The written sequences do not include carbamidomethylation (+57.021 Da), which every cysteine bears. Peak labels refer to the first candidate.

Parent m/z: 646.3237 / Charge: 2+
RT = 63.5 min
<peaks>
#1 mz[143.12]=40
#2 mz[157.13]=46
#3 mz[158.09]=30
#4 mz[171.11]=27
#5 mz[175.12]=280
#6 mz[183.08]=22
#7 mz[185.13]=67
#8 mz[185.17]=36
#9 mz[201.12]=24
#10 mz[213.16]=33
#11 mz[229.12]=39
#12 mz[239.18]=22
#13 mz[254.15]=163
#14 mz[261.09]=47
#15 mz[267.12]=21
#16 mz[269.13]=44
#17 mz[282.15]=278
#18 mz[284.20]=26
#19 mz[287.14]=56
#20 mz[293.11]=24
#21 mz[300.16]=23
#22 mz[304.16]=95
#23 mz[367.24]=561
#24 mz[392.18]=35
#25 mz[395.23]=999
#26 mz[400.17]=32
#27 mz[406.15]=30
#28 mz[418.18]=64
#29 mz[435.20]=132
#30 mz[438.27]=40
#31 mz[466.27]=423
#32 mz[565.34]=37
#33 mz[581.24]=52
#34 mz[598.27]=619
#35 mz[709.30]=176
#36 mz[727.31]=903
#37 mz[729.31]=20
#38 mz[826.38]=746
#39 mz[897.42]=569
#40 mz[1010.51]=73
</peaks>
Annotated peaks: 143.12: int. AV-CO, 157.13: int. LA-CO, 158.09: y1-NH3+, 171.11: int. AV, 175.12: y1+, 183.08: b2+, 185.13: int. LA, 185.17: int. VL-CO, 201.12: int. VE-CO, 213.16: int. VL, 229.12: int. VE, 254.15: a3+, 261.09: int. ME, 282.15: b3+, 284.20: int. AVL, 287.14: y2-NH3+, 293.11: int. EY, 300.16: int. AVE, 304.16: y2+, 367.24: a4+, 392.18: int. VEY, 395.23: b4+, 418.18: y3-NH3+, 435.20: y3+, 438.27: a5+, 466.27: b5+, 565.34: b6+, 581.24: y4-NH3+, 598.27: y4+, 709.30: y5-H2O+, 727.31: y5+, 826.38: y6+, 897.42: y7+, 1010.51: y8+
Best match: (-17.03)-QAVLAVEYMER (confidence 0.99)
Modifications: cyclisation to pyroglutamate on the N-terminus; Chemical formula: C57H90N14O18S; Calculated monoisotopic mass: 1290.6278 Da; Precursor mass error: +3.9 ppm; Cleavages seen: 9 of 10; Source protein: Matrilin-4 (MATN4, O95460); Protein positions: 451-461; Precursor neutral mass: 1290.633 Da

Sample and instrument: The biological material was derived from Homo sapiens. Enzyme used for proteolysis: trypsin. Ions fragmented via HCD.